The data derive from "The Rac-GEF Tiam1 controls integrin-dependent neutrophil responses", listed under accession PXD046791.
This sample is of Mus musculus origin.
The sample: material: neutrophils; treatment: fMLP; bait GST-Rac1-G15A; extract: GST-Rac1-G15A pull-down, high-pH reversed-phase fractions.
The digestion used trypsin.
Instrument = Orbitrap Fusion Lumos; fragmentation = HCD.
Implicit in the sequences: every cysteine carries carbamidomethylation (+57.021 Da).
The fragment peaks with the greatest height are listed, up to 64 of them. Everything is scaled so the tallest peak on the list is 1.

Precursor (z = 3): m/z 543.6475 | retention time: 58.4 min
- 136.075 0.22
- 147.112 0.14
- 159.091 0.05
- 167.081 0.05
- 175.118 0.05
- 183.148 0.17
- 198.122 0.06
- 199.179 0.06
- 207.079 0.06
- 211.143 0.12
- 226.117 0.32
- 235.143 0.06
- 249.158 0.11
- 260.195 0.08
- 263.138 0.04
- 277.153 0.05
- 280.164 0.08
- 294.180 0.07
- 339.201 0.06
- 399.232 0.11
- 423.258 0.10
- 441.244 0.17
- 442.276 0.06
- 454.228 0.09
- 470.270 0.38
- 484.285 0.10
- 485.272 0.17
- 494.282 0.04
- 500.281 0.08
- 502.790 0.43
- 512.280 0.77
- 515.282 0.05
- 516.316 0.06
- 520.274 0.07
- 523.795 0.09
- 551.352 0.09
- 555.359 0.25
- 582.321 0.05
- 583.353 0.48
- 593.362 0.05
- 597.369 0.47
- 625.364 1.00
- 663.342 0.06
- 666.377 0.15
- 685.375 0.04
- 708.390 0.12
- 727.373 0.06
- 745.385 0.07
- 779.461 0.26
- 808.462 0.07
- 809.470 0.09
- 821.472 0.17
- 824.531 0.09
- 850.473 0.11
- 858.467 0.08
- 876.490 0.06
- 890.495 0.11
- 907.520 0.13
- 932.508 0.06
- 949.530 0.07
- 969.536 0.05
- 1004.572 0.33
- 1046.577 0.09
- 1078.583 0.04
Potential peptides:
1) (+42.01)-RIEAIPQIDKYLK (80%)
2) none of these (20%)
Precursor neutral mass: 1627.921 Da
Annotated peaks:
  625.364 b5
  512.280 b4
  597.369 a5
  502.790 y8++
  1004.572 y8
  226.117 int(PQ)
  779.461 y6
  136.075 immonium Y
  485.272 int(QIDK)
  441.244 b3
  183.148 int(IP-CO)
  666.377 y5
  147.112 y1
  907.520 y7
  211.143 int(IP)
  249.158 int(YL-CO)
  850.473 b7
  890.495 y7-NH3
  484.285 a4
  423.258 y3
  454.228 int(PQID)
  551.352 y4
  260.195 y2
  520.274 int(IDKY)
  745.385 int(PQIDKY)
  198.122 int(PQ-CO)
  339.201 int(IPQ)
  582.321 int(PQIDK)
  277.153 int(YL)
  1078.583 b9
  685.375 b11++